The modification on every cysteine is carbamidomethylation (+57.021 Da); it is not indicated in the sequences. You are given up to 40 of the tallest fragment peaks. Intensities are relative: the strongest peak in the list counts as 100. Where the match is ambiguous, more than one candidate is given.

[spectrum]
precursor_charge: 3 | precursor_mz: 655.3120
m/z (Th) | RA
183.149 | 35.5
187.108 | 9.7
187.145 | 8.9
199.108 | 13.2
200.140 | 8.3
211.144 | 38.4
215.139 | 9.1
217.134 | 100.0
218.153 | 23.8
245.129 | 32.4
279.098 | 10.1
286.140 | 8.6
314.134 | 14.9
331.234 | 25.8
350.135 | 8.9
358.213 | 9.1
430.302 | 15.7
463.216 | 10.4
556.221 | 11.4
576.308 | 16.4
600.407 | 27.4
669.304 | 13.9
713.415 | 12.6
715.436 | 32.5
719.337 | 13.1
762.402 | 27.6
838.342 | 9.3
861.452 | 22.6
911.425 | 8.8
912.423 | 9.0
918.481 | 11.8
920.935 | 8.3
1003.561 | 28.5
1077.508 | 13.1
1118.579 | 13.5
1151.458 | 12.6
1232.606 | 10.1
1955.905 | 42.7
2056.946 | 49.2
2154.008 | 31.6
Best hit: FADLSEYGYGVSVINDSK
Match confidence: high, 90%
Calculated monoisotopic mass: 1962.9211 Da
Error: -3.5 ppm
Intensity explained: 11%
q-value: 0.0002
Precursor neutral mass: 1962.914 Da
Peak annotations: 463.216 [y4], 576.308 [y5], 762.402 [y7], 861.452 [y8], 918.481 [y9]

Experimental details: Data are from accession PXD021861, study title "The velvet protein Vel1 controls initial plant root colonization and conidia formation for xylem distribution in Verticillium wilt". Taxonomy: Verticillium dahliae JR2. Proteolysis: trypsin. The data come from Q Exactive HF. Note that fragments of known charge are reported as if singly charged.